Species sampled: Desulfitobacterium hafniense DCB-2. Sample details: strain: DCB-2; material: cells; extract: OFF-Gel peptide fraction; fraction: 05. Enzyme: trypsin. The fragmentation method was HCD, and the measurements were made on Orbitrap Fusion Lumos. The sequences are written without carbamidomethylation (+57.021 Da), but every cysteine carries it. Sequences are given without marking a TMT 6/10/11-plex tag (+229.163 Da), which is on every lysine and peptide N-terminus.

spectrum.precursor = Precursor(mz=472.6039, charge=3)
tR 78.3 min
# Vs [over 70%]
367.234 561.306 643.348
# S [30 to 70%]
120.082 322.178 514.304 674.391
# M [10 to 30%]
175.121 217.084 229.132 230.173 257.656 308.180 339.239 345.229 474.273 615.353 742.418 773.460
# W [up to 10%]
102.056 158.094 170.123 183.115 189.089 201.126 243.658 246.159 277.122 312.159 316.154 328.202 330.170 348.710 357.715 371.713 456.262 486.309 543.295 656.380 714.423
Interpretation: HFEVLSEVAR 99%
Mods: only the fixed ones
Mass error: +9.0 ppm
Matched intensity: 95%
Bonds covered: 9 of 9
Taxon: Desulfitobacterium hafniense
Precursor neutral mass: 1414.790 Da
Order not shown by the fragments: none
Peak identities:
| m/z | ion |
|---|---|
| 367.234 | b(1) |
| 643.348 | b(3) |
| 561.306 | y(5) |
| 120.082 | imm(F) |
| 322.178 | b(3)(2+) |
| 674.391 | y(6) |
| 514.304 | b(2) |
| 175.121 | y(1) |
| 230.173 | cleaved tag |
| 345.229 | y(3) |
| 217.084 | int. SE |
| 474.273 | y(4) |
| 229.132 | y(2)-NH3 |
| 339.239 | a(1) |
| 615.353 | a(3) |
| 742.418 | b(4) |
| 773.460 | y(7) |
| 257.656 | b(2)(2+) |
| 316.154 | int. SEV |
| 158.094 | y(1)-NH3 |
| 246.159 | y(2) |
| 102.056 | imm(E) |
| 486.309 | a(2) |
| 714.423 | a(4) |
| 201.126 | int. LS |
| 183.115 | int. LS-H2O |
| 328.202 | y(3)-NH3 |
| 312.159 | int. LSE-H2O |
| 189.089 | int. SE-CO |
| 277.122 | int. FE |
| 371.713 | b(4)(2+) |
| 330.170 | int. LSE |
| 656.380 | y(6)-H2O |
| 456.262 | y(4)-H2O |
| 543.295 | y(5)-H2O |